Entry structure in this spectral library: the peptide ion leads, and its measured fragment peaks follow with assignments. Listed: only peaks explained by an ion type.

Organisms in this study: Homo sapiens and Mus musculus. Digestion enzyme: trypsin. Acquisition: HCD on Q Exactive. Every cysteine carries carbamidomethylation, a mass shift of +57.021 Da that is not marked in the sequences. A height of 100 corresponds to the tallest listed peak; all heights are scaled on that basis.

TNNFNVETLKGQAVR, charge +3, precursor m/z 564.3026
mz 120.081, relInt 100, ion immonium F
mz 158.093, relInt 14, ion y1-NH3
mz 175.119, relInt 80, ion y1
mz 198.088, relInt 12, ion b2-H2O
mz 199.072, relInt 17, ion b2-NH3
mz 216.098, relInt 44, ion b2
mz 492.287, relInt 12, ion y9-H2O++
mz 530.306, relInt 63, ion y5
mz 550.824, relInt 21, ion y10++
mz 599.338, relInt 14, ion y11-NH3++
mz 607.849, relInt 27, ion y11++
mz 658.407, relInt 21, ion y6
mz 681.385, relInt 17, ion y12++
mz 681.887, relInt 19, ion y12++ isotope
mz 729.388, relInt 14, ion y13-H2O++
mz 738.407, relInt 20, ion y13++
mz 738.905, relInt 21, ion y13++ isotope
mz 771.491, relInt 14, ion y7
mz 872.536, relInt 17, ion y8
mz 1001.577, relInt 31, ion y9
ID confidence: 99%